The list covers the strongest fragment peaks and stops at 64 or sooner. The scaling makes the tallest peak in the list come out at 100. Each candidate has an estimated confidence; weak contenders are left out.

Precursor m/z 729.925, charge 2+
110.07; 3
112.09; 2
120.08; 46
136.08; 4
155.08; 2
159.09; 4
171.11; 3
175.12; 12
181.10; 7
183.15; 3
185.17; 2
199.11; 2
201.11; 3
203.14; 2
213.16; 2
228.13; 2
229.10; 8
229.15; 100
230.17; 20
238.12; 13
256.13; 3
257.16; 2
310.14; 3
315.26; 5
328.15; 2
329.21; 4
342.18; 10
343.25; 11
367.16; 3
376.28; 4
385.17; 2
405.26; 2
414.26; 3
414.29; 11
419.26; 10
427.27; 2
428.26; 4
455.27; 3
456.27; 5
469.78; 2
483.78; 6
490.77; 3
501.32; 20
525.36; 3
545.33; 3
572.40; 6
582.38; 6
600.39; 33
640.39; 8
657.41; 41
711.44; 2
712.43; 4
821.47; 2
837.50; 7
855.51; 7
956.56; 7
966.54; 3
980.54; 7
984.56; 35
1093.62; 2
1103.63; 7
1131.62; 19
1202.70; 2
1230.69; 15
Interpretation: (tmt)-IASVGPTEFVPL (confidence 99%)
PTMs: a TMT 6/10/11-plex tag on the N-terminus | Elemental formula: C66[13C]4H112N13[15N]O19 | Calculated monoisotopic mass: 1457.8333 Da | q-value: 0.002 | Precursor neutral mass: 1457.835 Da | Peptide ends: one end was not made by the enzyme | Order not shown by the fragments: P6-T7, P11-L12
Labelled peaks: imm(F) at 120.08, internal GP at 155.08, internal PT-CO at 171.11, internal PT-H2O at 181.10, internal PT at 199.11, y2 at 229.15, whole tag at 230.17, internal GPT-H2O at 238.12, internal GPT at 256.13, internal PTE-H2O at 310.14, a1 at 315.26, internal PTE at 328.15, b1 at 343.25, internal GPTE at 385.17, b2 at 414.29, b3 at 501.32, a4 at 572.40, b4-H2O at 582.38, b4 at 600.39, b5 at 657.41, b7-H2O at 837.50, b7 at 855.51, a8 at 956.56, b8-H2O at 966.54, b8 at 984.56, a9 at 1103.63, b9 at 1131.62, a10 at 1202.70, b10 at 1230.69

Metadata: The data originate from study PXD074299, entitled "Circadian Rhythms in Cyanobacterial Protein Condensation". The sample comes from Synechococcus elongatus PCC 7942 = FACHB-805. Conditions of this sample: strain: PCC 7942; time: dusk; extract: insoluble pellet fraction. Cleavage enzyme: trypsin. Instrument and fragmentation method: Orbitrap Fusion Lumos, HCD.